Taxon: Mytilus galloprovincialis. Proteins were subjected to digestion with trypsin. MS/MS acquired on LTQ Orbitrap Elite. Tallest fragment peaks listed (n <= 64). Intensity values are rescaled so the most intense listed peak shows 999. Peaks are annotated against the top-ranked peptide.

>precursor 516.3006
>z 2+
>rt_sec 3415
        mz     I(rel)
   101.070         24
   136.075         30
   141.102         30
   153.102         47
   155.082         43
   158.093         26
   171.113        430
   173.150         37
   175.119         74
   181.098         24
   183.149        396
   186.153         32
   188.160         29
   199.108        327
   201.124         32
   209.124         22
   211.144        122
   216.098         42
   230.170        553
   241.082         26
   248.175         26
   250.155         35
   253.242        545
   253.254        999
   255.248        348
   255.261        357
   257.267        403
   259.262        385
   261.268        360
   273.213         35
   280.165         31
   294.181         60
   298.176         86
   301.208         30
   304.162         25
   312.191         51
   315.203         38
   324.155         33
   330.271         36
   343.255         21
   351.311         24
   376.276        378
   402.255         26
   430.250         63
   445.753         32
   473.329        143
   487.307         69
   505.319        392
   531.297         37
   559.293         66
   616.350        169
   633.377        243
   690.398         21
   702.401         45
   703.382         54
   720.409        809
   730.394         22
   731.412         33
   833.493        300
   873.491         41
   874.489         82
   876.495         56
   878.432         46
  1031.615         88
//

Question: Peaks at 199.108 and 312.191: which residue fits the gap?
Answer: A gap of 113.083 fits leucine or isoleucine (L/I), residue mass 113.084.

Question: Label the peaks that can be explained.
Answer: 376.276 is y(1) +K(tmt), 505.319 is y(2) +E, 633.377 is y(3) +Q, 720.409 is y(4) +S, 833.493 is y(5) +L, 199.108 is b(2) +TP, 312.191 is b(3) +L, 487.307 is y(2)-H2O, 616.350 is y(3)-NH3, 702.401 is y(4)-H2O, 703.382 is y(4)-NH3, 181.098 is b(2)-H2O, 294.181 is b(3)-H2O, 171.113 is a(2), 280.165 is int(PLS-H2O), 298.176 is int(PLS), 101.070 is imm(Q), 230.170 is whole tag

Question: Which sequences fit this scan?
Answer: {"TPLSQEK(tmt)": "almost certain"}

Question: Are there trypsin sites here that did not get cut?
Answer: None.

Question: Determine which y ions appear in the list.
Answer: y1, y2, y3, y4 and y5.

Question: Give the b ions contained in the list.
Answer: b2 and b3.